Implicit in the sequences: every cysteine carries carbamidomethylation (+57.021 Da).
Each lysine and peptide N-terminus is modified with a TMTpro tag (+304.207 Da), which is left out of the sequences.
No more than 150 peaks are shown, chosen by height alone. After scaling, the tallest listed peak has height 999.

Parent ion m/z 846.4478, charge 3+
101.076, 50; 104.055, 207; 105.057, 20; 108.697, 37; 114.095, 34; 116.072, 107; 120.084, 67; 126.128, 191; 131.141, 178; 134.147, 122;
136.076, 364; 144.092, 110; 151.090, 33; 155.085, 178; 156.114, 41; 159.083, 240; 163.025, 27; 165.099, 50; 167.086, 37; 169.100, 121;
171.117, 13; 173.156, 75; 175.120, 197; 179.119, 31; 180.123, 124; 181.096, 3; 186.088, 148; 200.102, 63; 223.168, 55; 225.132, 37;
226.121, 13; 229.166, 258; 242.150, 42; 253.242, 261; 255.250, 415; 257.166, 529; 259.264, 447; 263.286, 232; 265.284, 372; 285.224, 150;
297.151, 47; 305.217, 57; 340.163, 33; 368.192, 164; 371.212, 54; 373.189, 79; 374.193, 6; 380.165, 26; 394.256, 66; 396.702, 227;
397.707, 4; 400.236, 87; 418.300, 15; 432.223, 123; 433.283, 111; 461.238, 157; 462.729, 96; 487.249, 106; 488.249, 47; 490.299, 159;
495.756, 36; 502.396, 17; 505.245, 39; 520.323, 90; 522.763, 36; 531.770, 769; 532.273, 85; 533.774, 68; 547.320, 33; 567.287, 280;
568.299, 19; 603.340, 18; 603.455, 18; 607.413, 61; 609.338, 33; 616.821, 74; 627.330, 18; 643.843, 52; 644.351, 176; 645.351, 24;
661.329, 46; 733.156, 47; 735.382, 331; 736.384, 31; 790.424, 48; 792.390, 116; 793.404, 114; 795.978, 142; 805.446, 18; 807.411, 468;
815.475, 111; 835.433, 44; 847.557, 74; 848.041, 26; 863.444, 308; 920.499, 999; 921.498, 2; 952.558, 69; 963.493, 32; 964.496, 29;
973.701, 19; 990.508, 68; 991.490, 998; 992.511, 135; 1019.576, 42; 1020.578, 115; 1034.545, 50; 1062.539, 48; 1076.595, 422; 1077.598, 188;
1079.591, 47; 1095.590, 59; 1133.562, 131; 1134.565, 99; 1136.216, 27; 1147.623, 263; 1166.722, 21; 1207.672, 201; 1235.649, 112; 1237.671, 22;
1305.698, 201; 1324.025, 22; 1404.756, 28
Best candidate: GAGGGMGAGAAAVASAGVIYPFQPR
Certainty: confident
Theoretical neutral mass: 2536.3181 Da
Mass error: +1.4 ppm
Intensity explained: 45%
Cleavages seen: 18 of 24
Order not fixed by the main ion series: G1-A2, G5-M6, G9-A10, A14-S15, P21-F22, Q23-P24
Peak labels: immonium M = 104.055, immonium M isotope = 105.057, immonium F = 120.084, tag reporter = 126.128, tag reporter = 131.141, tag reporter = 134.147, immonium Y = 136.076, y1 = 175.120, int AGG = 186.088, int AGA = 200.102, int AAV = 242.150, cleaved tag = 305.217, int PFQ = 373.189, int PFQ isotope = 374.193, y3 = 400.236, b2 = 433.283, b3 = 490.299, b4 = 547.320, y5-NH3 = 627.330, y5 = 644.351, y5 isotope = 645.351, b6 = 735.382, b6 isotope = 736.384, b7 = 792.390, y6 = 807.411, b8 = 863.444, y7 = 920.499, y7 isotope = 921.498, b10 = 991.490, y8 = 1019.576, a11 = 1034.545, b11 = 1062.539, y9 = 1076.595, y9 isotope = 1077.598, b12 = 1133.562, b12 isotope = 1134.565, y10 = 1147.623, y12 = 1305.698, y13 = 1404.756

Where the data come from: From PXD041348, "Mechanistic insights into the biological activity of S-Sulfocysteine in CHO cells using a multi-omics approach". Species sampled: Cricetulus griseus. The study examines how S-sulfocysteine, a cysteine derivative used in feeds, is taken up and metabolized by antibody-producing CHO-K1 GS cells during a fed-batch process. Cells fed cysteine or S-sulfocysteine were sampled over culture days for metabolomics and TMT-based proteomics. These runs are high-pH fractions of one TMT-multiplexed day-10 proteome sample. Sample conditions: run type: fraction series; strain: CHO-K1 GS; material: cells; extract: tryptic peptides, high pH reversed-phase fraction; fraction: fraction 4. The proteins underwent trypsin digestion. Measured on timsTOF Pro.